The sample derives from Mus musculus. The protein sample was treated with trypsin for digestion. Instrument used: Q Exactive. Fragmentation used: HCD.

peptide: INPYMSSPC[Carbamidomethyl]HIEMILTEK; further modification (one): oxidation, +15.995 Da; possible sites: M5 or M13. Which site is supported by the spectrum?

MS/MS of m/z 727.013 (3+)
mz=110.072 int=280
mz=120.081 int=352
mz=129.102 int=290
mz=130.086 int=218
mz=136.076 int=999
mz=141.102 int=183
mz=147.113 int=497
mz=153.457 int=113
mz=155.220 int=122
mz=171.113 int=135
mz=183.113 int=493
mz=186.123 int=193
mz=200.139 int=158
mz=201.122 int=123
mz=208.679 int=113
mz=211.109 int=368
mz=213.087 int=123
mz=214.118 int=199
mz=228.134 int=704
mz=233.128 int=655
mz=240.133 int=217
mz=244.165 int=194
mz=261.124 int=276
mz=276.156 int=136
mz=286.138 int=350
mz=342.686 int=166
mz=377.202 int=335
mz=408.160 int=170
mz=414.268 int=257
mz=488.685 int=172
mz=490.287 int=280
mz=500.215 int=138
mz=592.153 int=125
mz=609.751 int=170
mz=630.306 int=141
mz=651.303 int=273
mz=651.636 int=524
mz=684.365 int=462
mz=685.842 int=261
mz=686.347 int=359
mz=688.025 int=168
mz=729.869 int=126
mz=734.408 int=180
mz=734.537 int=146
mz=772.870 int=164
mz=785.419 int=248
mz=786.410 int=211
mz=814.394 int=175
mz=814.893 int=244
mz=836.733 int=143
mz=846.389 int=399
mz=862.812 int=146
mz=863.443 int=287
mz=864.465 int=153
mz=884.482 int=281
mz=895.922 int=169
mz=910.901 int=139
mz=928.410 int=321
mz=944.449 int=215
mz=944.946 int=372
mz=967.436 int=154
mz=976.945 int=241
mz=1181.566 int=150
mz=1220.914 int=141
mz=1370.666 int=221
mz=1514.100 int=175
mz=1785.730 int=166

ion(s): y11(2+) at 685.842, y7 at 863.443 and y11 at 1370.666 | fits: M5 | does not fit: M13. INPYM[Oxidation]SSPC[Carbamidomethyl]HIEMILTEK, with M5 as the site.

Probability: 99%
Ion assignments: 110.072 = imm H; 129.102 = y1-H2O; 130.086 = y1-NH3; 136.076 = imm Y; 147.113 = y1; 200.139 = a2; 211.109 = b2-NH3; 228.134 = b2; 276.156 = y2; 377.202 = y3; 408.160 = int(PYM[Oxidation]); 490.287 = y4; 651.303 = y16(3+); 651.636 = y16(3+) isotope; 685.842 = y11(2+); 686.347 = y11(2+) isotope; 734.408 = y6; 772.870 = y13(2+); 814.394 = y14-CH4SO(2+); 814.893 = y14-CH4SO(2+) isotope; 846.389 = y14(2+); 863.443 = y7; 967.436 = y16-H2O(2+); 1370.666 = y11